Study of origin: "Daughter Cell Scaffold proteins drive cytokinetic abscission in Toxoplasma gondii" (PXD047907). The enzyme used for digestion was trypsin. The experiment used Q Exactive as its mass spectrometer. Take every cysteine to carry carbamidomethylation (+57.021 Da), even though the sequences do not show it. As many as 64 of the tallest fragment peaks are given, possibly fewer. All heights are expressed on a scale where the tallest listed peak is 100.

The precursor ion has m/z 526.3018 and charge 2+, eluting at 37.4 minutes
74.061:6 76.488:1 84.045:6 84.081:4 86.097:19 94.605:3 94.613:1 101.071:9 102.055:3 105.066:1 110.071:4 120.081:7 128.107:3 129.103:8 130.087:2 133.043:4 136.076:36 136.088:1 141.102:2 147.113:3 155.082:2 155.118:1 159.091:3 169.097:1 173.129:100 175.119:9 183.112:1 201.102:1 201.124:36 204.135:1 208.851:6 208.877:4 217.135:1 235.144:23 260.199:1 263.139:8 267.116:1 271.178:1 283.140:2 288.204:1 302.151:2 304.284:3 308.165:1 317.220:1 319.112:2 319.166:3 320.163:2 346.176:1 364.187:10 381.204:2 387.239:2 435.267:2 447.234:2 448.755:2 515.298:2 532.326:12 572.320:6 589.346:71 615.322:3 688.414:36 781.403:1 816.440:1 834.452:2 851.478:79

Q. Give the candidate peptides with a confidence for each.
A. TVYVGPFIR
Certainty: firm, 99%
Not ruled out: none found

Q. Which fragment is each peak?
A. a1 74.06 | imm. L/I 86.10 | imm. F 120.08 | imm. Y 136.08 | GP internal 155.08 | a2 173.13 | y1 175.12 | b2-H2O 183.11 | b2 201.12 | VY-CO internal 235.14 | VY internal 263.14 | y2-NH3 271.18 | y2 288.20 | GPF internal 302.15 | YVG internal 320.16 | b3-H2O 346.18 | b3 364.19 | y4-NH3 515.30 | y4 532.33 | y5-NH3 572.32 | y5 589.35 | y6 688.41 | y7-NH3 834.45 | y7 851.48